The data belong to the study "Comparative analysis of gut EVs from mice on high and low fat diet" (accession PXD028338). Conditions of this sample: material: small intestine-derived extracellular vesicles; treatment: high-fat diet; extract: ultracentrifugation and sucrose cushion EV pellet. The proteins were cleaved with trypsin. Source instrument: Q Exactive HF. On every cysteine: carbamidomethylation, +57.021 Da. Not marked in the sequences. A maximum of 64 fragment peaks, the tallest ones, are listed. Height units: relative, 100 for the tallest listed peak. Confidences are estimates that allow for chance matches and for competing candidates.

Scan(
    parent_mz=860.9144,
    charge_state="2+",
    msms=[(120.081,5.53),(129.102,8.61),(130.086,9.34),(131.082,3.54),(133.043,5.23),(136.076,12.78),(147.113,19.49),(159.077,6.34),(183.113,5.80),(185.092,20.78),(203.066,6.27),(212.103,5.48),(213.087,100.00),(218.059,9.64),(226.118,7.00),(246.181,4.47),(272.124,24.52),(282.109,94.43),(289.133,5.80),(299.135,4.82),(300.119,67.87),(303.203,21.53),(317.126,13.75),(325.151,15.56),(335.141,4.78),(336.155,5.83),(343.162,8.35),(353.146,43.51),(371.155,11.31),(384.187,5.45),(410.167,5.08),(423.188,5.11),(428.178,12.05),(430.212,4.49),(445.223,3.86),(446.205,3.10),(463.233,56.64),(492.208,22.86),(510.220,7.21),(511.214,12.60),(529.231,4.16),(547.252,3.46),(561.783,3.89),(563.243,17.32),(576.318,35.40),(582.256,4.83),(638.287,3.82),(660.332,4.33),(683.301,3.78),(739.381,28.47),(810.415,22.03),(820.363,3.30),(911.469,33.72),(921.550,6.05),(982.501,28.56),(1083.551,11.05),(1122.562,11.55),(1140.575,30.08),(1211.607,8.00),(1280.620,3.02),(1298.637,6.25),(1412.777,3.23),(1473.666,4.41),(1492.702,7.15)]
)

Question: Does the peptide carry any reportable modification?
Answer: Yes, as follows: cyclisation to pyroglutamate on the N-terminus.

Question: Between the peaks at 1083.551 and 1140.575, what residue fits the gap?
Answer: The spacing comes out at 57.024. That corresponds to glycine (G), residue mass 57.021.

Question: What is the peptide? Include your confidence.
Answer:
#1 [Gln->pyro-Glu]-QVPDSAGTATAYLCGVK (confidence 0.99)

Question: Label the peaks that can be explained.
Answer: 129.10 -> y(1)-H2O, 130.09 -> y(1)-NH3, 131.08 -> int SA-CO, 133.04 -> C(cam) immonium, 136.08 -> Y immonium, 147.11 -> y(1), 159.08 -> int SA, 183.11 -> a(2), 185.09 -> int PD-CO, 203.07 -> int DS, 213.09 -> int PD, 218.06 -> int CG, 246.18 -> y(2), 282.11 -> int PDS-H2O, 300.12 -> int PDS, 303.20 -> y(3), 317.13 -> int CGV, 336.16 -> int TAY, 371.16 -> int PDSA, 423.19 -> b(4), 428.18 -> int PDSAG, 430.21 -> int LCGV, 445.22 -> y(4)-H2O, 446.21 -> y(4)-NH3, 463.23 -> y(4), 492.21 -> b(5)-H2O, 510.22 -> b(5), 561.78 -> y(11)-H2O 2+, 563.24 -> b(6)-H2O, 576.32 -> y(5), 739.38 -> y(6), 810.42 -> y(7), 911.47 -> y(8), 982.50 -> y(9), 1083.55 -> y(10), 1122.56 -> y(11)-H2O, 1140.58 -> y(11), 1211.61 -> y(12), 1280.62 -> y(13)-H2O, 1298.64 -> y(13), 1492.70 -> y(15)-H2O

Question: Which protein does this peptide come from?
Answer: Alkaline phosphatase, tissue-nonspecific isozyme (Alpl, P09242), residues 106 to 122 (not unique: other genes encoding it, 2).